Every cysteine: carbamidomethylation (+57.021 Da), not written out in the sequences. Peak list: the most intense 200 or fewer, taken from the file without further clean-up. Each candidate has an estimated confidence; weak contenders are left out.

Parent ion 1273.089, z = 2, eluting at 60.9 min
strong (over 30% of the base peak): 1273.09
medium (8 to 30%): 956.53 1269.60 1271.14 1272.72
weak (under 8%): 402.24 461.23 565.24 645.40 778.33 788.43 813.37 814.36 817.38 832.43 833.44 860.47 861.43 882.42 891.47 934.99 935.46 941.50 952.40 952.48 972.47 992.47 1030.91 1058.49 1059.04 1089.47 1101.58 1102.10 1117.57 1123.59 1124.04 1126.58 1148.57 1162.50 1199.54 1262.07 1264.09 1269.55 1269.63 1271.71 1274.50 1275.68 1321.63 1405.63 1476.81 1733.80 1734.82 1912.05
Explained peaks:
ion	m/z
y4	402.24
b4	565.24
y7	832.43
y7 isotope	833.44
y11	1148.57
prec-18^2+	1264.09
prec^2+	1273.09
Top candidate: QLCYTFPEDAATSTGAPFWSAPK
Reliability: 0.60
Could also be: anything else 0.40

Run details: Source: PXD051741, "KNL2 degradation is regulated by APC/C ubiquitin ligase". The sample was sourced from Arabidopsis thaliana. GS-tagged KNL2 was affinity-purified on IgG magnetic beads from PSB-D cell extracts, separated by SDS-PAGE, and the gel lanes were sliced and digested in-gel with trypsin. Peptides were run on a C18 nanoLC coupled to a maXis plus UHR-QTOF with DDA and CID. The peptides come from proteins digested with trypsin. Spectra from maXis.